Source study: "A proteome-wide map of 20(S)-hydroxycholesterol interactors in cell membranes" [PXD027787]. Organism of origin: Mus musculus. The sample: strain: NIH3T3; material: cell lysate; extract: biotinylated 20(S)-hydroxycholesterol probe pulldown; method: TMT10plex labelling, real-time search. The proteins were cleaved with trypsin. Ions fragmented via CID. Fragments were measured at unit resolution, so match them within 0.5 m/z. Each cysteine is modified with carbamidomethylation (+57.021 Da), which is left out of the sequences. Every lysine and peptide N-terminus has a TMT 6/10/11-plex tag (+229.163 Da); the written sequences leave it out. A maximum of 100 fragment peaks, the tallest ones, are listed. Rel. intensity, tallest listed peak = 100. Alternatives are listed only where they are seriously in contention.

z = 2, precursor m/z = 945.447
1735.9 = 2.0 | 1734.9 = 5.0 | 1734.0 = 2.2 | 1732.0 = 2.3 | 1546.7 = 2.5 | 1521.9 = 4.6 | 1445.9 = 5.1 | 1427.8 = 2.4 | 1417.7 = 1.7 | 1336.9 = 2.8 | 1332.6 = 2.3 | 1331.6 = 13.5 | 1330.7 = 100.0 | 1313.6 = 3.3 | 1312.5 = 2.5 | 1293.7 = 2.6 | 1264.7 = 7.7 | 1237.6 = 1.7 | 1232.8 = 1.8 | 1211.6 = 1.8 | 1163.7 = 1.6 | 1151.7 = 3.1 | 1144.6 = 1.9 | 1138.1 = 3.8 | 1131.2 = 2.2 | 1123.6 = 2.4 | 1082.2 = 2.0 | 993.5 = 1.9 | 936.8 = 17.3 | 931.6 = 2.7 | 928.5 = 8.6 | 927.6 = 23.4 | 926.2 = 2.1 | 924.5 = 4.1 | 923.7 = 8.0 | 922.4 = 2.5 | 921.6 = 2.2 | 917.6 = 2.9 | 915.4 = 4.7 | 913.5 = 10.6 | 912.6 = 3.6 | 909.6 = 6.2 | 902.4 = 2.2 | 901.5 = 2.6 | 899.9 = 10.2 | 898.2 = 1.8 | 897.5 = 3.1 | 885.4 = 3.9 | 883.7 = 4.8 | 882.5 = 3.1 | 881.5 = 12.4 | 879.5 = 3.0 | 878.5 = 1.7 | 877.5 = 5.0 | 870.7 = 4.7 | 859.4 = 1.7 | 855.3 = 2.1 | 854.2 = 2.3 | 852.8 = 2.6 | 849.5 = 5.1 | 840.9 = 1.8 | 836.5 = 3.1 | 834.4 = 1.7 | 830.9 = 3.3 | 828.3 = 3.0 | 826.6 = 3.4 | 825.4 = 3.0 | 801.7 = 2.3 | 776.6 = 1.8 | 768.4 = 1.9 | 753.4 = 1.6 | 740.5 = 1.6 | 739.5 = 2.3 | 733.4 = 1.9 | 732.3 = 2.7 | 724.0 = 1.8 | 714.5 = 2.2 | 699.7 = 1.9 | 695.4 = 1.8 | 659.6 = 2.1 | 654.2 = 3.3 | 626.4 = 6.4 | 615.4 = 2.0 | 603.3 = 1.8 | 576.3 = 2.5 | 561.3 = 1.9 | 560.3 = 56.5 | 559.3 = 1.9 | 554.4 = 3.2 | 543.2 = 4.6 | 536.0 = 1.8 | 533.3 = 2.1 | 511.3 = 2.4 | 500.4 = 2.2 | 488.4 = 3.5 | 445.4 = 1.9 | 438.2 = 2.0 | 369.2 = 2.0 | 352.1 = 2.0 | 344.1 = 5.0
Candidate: NTDPGYNCLPCPPR
Match confidence: 99%
Formula: C77[13C]4H125N22[15N]O25S2; Theoretical neutral mass: 1888.8763 Da; Bond coverage: 8 of 13; From protein: Thrombospondin-1 (Thbs1, P35441); Residues: 610-623; Species: Mus musculus; Residues whose order the peaks leave open: P4-G5, N7-C8, P10-C11, P12-R14
Explained peaks:
| m/z | ion |
|---|---|
| 626.4 | y5 |
| 739.5 | y6 +L |
| 1330.7 | y11 |
| 1445.9 | y12 +D |
| 1546.7 | y13 +T |
| 560.3 | b3 +NTD |
| 714.5 | b5 +PG |
| 877.5 | b6 +Y |
| 1151.7 | b8 +NC |
| 1264.7 | b9 +L |
| 1521.9 | b11 +PC |
| 511.3 | y4-H2O |
| 881.5 | y7-H2O |
| 1427.8 | y12-H2O |
| 543.2 | b3-NH3 |
| 849.5 | a6 |
| 1123.6 | a8 |
| 936.8 | p-H2O++ |
| 561.3 | b3 M+1 |
| 878.5 | b6 M+1 |
| 1331.6 | y11 M+1 |